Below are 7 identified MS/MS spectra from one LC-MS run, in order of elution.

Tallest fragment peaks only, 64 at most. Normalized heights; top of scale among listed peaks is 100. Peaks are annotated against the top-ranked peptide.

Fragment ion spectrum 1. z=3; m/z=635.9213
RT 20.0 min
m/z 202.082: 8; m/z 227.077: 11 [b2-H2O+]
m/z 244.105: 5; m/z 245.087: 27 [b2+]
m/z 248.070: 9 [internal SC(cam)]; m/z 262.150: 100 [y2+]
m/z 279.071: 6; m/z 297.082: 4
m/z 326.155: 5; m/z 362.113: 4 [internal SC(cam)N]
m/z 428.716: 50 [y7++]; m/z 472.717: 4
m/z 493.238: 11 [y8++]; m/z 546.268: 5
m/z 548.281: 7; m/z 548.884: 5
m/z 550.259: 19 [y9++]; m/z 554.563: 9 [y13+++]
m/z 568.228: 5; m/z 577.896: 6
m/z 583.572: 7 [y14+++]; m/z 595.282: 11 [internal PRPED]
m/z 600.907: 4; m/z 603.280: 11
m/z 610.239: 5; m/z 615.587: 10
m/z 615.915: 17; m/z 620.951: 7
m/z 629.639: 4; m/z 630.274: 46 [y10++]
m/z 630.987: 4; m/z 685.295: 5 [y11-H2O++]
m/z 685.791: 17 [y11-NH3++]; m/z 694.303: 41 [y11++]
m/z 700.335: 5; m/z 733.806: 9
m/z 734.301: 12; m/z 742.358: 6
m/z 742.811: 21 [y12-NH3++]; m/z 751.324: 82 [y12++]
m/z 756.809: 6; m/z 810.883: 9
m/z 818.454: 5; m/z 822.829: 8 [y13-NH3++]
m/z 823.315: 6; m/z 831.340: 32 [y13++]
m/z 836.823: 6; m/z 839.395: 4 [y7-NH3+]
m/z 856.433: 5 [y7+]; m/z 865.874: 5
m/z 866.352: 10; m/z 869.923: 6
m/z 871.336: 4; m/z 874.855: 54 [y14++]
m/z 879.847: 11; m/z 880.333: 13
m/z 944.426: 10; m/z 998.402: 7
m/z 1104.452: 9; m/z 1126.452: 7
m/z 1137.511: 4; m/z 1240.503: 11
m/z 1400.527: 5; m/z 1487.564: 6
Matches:
* (carb)-NSC(cam)NQC(cam)NEPRPEDSR [0.99]
Bonds covered: 9 of 14; Species: Homo sapiens

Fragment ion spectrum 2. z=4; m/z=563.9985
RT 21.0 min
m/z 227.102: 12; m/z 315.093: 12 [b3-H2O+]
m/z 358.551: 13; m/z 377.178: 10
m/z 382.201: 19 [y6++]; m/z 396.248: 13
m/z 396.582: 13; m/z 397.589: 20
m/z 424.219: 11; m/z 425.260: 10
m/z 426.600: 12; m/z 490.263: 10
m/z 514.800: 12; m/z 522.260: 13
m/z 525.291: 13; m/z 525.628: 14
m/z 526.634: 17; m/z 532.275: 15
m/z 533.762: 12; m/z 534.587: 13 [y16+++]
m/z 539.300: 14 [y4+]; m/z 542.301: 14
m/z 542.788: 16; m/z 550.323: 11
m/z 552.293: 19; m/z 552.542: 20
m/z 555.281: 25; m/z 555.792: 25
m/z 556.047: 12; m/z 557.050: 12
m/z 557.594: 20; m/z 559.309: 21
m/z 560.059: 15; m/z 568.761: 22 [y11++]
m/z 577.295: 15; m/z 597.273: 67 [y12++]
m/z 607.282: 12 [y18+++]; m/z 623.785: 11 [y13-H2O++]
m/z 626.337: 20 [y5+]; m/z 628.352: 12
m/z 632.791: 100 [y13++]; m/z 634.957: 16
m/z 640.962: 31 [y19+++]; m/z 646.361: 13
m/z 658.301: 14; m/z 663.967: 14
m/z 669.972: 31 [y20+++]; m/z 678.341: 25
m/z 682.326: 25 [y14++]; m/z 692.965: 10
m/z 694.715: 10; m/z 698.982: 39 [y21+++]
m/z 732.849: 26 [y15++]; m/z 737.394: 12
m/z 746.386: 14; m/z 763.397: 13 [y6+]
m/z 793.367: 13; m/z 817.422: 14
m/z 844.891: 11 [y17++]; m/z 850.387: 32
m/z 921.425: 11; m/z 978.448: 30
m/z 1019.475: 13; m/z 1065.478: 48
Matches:
* (carb)-DSSTMSHTVAGGGSGDHSHQVR [0.99]
Bonds covered: 14 of 21; Species: Homo sapiens

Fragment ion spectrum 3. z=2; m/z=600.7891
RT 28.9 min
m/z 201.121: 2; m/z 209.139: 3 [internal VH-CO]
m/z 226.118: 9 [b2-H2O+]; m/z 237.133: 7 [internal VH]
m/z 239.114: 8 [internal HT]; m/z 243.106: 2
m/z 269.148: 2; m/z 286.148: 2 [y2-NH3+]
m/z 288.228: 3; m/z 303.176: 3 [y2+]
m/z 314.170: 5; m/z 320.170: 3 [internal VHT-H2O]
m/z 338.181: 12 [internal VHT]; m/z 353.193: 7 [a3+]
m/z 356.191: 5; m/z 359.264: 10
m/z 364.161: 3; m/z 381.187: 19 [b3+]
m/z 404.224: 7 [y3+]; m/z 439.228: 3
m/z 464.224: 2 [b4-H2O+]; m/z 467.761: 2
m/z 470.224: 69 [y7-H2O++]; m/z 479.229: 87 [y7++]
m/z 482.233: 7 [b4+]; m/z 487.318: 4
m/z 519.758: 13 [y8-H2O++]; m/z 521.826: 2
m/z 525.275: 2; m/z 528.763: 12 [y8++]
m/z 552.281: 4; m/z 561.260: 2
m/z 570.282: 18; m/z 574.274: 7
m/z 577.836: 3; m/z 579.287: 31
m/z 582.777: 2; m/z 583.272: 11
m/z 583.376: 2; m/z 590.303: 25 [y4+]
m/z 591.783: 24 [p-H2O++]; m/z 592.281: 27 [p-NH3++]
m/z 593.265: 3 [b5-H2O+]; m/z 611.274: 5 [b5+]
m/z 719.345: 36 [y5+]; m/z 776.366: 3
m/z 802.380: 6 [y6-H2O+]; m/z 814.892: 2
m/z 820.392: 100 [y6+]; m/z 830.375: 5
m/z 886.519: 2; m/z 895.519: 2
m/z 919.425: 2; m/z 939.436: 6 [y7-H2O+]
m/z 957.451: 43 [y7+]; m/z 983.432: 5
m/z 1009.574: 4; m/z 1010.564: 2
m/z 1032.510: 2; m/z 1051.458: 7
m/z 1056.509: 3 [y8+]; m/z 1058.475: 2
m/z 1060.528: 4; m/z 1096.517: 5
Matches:
* (carb)-TVHTEWTQR [0.99]
Bonds covered: 7 of 8; Species: Homo sapiens

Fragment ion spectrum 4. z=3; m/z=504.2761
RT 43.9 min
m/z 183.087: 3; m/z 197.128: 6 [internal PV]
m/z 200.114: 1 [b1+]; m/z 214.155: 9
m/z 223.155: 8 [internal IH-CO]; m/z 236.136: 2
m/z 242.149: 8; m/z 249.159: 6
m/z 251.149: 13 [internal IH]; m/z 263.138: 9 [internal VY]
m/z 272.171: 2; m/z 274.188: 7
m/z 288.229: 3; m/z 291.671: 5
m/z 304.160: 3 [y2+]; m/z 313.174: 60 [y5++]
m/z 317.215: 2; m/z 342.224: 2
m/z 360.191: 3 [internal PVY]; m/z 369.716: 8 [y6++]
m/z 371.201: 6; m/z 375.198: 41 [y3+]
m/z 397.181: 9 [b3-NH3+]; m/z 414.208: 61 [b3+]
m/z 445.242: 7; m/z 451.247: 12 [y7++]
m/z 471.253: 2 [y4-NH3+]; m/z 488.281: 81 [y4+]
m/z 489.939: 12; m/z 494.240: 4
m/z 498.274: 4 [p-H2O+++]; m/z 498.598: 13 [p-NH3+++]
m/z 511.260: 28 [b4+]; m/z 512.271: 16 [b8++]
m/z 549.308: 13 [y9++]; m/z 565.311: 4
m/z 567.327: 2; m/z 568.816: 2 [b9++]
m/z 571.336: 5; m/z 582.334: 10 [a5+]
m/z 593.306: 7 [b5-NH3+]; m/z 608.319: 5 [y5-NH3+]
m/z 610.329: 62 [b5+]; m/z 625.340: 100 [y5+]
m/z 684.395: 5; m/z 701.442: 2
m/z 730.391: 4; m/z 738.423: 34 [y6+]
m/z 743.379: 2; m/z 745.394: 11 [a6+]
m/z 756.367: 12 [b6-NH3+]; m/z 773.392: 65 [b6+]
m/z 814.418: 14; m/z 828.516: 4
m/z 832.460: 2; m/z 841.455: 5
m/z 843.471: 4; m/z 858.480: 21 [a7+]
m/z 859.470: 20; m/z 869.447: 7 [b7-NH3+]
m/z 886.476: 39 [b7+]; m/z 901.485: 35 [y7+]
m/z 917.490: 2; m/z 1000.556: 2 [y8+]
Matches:
* (carb)-RVDPVYIHLAER [0.99]
Bonds covered: 9 of 11; Species: Homo sapiens

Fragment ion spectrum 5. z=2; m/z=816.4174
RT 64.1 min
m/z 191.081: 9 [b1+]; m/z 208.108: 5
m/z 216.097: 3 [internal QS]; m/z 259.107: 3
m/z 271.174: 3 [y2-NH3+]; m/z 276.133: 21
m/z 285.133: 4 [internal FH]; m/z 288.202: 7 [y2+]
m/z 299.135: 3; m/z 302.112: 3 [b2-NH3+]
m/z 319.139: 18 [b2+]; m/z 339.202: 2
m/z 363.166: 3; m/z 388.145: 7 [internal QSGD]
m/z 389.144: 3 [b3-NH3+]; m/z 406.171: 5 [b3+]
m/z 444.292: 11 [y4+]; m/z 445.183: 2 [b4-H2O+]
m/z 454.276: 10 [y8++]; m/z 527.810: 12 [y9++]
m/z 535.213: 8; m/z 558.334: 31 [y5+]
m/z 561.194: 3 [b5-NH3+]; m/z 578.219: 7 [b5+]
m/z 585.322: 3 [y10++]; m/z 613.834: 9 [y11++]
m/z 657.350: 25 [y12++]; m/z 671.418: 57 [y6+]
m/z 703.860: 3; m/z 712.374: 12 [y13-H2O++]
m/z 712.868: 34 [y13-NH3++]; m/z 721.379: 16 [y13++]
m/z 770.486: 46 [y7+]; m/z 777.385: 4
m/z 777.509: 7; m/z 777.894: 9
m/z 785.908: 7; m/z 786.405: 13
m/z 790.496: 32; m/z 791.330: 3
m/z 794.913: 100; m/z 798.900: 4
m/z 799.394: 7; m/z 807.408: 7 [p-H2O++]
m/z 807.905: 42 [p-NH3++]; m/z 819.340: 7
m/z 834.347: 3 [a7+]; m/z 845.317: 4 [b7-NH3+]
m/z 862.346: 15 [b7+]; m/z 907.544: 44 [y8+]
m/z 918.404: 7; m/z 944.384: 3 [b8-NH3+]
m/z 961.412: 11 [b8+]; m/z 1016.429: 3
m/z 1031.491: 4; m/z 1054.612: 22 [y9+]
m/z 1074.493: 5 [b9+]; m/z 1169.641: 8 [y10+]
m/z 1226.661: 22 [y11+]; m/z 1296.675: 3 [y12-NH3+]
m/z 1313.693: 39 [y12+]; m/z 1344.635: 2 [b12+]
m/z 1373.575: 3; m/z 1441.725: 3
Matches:
* (carb)-FQSGDFHVINGVLR [0.99]
Bonds covered: 11 of 13; Species: Homo sapiens

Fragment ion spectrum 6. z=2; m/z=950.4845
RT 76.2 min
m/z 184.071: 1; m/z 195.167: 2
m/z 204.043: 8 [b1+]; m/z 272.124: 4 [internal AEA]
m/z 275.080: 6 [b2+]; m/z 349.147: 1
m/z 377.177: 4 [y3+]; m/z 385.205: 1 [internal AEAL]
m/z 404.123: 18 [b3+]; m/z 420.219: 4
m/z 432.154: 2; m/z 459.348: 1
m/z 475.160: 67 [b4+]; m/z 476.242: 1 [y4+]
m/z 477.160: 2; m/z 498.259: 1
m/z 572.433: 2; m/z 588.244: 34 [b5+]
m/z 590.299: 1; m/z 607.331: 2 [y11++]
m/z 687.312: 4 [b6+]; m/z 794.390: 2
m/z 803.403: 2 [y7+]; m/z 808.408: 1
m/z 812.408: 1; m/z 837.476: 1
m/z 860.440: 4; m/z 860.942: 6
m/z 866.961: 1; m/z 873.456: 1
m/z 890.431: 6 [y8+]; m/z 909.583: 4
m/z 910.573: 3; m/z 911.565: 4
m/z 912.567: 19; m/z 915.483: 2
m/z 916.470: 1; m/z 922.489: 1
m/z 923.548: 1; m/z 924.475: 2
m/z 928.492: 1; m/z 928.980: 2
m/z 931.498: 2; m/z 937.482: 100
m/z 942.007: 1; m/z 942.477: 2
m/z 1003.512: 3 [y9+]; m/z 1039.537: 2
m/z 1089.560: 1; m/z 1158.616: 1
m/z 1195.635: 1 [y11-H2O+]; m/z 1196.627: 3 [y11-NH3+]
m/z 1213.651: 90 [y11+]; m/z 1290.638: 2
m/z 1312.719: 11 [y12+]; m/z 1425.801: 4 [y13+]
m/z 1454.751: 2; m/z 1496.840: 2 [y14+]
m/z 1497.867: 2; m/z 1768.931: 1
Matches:
* (carb)-C(cam)AEALVPLLSNVNVSDR [0.99]
Bonds covered: 11 of 16; Species: Homo sapiens

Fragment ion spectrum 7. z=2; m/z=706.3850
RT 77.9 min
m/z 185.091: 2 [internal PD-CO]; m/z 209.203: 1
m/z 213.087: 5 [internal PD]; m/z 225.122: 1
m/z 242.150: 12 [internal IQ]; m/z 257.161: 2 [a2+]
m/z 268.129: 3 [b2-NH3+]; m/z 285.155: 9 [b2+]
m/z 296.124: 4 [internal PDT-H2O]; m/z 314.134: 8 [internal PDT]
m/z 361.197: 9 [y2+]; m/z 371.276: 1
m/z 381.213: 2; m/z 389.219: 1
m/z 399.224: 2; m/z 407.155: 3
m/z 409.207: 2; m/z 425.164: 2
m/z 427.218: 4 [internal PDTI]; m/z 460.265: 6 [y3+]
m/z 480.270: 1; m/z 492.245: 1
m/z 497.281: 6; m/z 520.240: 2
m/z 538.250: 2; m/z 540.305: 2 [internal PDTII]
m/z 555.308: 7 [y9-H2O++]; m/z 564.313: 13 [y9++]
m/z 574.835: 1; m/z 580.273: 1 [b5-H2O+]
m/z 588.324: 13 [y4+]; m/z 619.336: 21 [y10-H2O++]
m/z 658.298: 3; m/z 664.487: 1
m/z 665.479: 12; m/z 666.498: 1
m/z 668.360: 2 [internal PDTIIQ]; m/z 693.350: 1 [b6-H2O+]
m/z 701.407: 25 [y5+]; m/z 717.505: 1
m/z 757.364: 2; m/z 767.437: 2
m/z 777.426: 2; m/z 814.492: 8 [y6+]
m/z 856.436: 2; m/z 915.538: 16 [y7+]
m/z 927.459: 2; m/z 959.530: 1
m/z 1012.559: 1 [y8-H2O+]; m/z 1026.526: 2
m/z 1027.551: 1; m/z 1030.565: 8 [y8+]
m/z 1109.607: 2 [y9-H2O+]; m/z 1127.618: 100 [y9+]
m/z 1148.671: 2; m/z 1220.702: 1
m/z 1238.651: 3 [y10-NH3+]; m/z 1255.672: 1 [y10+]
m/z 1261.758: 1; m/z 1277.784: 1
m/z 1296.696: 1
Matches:
* (carb)-IQPDTIIQVWR [0.99]
Bonds covered: 9 of 10; Species: Homo sapiens

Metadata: The biological material was derived from Homo sapiens. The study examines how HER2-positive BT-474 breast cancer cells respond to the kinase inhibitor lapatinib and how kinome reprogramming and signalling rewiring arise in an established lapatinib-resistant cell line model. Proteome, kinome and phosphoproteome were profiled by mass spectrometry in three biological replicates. Digestion protease: trypsin. Fragmented by HCD.